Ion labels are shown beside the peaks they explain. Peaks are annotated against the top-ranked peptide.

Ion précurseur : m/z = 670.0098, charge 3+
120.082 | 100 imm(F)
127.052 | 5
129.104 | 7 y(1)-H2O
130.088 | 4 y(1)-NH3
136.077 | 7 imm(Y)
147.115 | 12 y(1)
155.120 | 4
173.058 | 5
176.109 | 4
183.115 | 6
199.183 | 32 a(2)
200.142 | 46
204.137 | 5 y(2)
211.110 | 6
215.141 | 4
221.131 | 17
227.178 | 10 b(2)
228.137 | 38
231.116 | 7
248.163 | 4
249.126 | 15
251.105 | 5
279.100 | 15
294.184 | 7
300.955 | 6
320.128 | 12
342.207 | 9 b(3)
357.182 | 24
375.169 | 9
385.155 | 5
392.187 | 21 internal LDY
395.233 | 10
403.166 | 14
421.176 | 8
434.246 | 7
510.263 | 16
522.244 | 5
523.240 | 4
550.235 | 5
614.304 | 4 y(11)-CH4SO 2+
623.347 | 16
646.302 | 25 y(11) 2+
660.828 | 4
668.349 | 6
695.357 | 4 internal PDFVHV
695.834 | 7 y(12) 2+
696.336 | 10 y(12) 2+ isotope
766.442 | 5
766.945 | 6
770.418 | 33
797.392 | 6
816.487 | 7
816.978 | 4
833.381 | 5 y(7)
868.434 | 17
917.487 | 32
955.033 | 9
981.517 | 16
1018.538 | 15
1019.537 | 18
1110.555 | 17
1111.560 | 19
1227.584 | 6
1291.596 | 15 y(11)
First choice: LLDYIVPDFVHVMM(ox)DGK - 45%; or LLDYIVPDFVHVM(ox)MDGK - 45%
Same sequence; the site is what is uncertain.
Measured neutral mass: 2007.008 Da
Probable second peptide in the scan: NLEIAESFWTK (2+, m/z 669.35): b(2) 228.137, y(2) 248.163, b(3) 357.182, y(3) 434.246, y(5) 668.349, y(6) 797.392, y(7) 868.434, y(8) 981.517, y(9) 1110.555

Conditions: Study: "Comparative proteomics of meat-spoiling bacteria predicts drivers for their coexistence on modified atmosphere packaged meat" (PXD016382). Recorded for this sample: material: bacterial cells; medium: meat simulation medium; time: exponential growth phase. Digestion: trypsin. Fragmentation was carried out by HCD, with Q Exactive HF-X as the instrument.